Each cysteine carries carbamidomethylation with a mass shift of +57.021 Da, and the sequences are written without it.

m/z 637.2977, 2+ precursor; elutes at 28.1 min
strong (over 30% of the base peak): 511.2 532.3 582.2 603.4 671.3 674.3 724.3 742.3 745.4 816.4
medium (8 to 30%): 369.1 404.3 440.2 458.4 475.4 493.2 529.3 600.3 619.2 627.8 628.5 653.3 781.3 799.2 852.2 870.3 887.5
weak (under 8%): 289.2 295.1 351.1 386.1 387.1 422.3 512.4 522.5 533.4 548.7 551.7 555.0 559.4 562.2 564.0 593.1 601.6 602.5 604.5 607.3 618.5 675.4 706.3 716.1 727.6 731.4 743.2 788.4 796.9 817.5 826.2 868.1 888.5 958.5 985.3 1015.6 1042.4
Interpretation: GGGSGAAAAAAGADGGR, 99%
Modifications: none
Elemental formula: C48H80N20O21
Monoisotopic mass: 1272.5807 Da
Error: +0.1 ppm
Intensity explained: 81%
Source protein: Major ampullate spidroin 3B variant 1 (MaSp3B1, A0A8X6QY90)
Protein positions: 473-489
Specificity: one end was not made by the enzyme
Labelled peaks:
y(3): 289.2
b(6)-H2O: 369.1
y(4)-H2O: 386.1
y(4): 404.3
b(7)-H2O: 440.2
y(5): 475.4
b(8)-H2O: 511.2
b(8)-H2O isotope: 512.4
b(8): 529.3
y(6): 532.3
y(6) isotope: 533.4
b(9)-H2O: 582.2
b(9): 600.3
y(7): 603.4
y(7) isotope: 604.5
parent-H2O^2+: 628.5
b(10)-H2O: 653.3
b(10): 671.3
y(8): 674.3
y(8) isotope: 675.4
b(11)-H2O: 724.3
b(11): 742.3
b(11) isotope: 743.2
y(9): 745.4
b(12)-H2O: 781.3
y(10): 816.4
y(10) isotope: 817.5
b(13): 870.3
y(11): 887.5
y(11) isotope: 888.5
y(12): 958.5
y(13): 1015.6
b(15): 1042.4

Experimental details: The origin of the sample is Nephila pilipes. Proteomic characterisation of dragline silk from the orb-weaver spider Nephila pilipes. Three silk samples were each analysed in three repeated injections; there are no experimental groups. Recorded for this sample: material: dragline silk. The digesting enzyme was trypsin. Instrument: LTQ Orbitrap. Fragment tolerance: 0.5 m/z.